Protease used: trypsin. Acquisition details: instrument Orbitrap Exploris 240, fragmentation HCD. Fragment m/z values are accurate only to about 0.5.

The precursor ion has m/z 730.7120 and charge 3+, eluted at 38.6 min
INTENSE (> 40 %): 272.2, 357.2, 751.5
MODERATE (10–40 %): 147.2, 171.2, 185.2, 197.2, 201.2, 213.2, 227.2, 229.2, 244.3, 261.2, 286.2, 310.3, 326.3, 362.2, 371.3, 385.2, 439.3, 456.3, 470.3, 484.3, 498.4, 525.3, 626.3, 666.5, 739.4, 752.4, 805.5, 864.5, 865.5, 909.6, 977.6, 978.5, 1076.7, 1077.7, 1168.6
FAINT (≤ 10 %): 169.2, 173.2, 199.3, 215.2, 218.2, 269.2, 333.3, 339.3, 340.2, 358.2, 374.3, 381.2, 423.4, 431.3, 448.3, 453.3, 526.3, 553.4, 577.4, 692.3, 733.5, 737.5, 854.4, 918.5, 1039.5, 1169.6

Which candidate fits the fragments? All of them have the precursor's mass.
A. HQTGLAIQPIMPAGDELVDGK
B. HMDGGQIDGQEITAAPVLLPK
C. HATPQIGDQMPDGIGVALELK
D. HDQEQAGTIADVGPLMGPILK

Which one? B, HMDGGQIDGQEITAAPVLLPK. Looking at matched b and y ions, we get 2 for A, 16 for B, 2 for C and 5 for D.

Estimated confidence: 99%
Explained peaks: {"147.2": "y1", "227.2": "y2-NH3", "244.3": "y2", "269.2": "b2", "339.3": "y3-H2O", "357.2": "y3", "358.2": "y3 M+1", "456.3": "b9 2+", "470.3": "y4", "498.4": "b5", "626.3": "b6", "666.5": "y6", "737.5": "y7", "739.4": "b7", "854.4": "b8", "909.6": "y9", "1039.5": "b10", "1168.6": "b11", "1169.6": "b11 M+1"}